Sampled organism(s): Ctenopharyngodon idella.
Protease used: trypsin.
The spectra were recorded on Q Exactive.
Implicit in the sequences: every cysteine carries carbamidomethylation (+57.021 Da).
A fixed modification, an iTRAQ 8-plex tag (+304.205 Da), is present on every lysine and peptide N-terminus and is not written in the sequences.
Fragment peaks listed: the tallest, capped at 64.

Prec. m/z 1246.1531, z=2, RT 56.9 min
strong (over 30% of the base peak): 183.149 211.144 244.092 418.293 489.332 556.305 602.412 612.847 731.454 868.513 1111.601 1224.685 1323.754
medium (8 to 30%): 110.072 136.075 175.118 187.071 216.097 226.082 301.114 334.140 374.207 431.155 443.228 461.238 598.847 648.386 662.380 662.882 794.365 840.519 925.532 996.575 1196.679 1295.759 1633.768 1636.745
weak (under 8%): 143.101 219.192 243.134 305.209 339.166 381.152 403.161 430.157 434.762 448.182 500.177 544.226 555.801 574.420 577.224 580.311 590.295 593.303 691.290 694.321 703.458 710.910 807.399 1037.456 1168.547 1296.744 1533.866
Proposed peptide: LAIEHGADLVPIYSFGENEL, 99%
Elemental formula: C107[13C]7H175N26[15N]O35; Explained intensity: 69%; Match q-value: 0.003; Protein match: Acyltransferase (mogat2, A0AA49XX38); Organism: Ctenopharyngodon idella; Measured neutral mass: 2490.292 Da; Termini: one end was not made by the enzyme
Identified fragments:
110.072: immonium H
136.075: immonium Y
183.149: int PI-CO
187.071: int AD
211.144: int PI
216.097: int EN-CO
226.082: int EN-H2O
243.134: y2-H2O
244.092: int EN
301.114: int GEN
305.209: cleaved tag
334.140: int FGE
374.207: int PIY
381.152: int HGAD
418.293: b1
430.157: int GENE
448.182: int FGEN
461.238: int PIYS
489.332: b2
544.226: y5-NH3
574.420: a3
602.412: b3
662.380: b10^2+
662.882: b10^2+ M+1
691.290: y6-NH3
703.458: a4
710.910: b11^2+
731.454: b4
840.519: a5
868.513: b5
925.532: b6
996.575: b7
1111.601: b8
1168.547: y10
1224.685: b9
1295.759: a10
1323.754: b10
1533.866: b12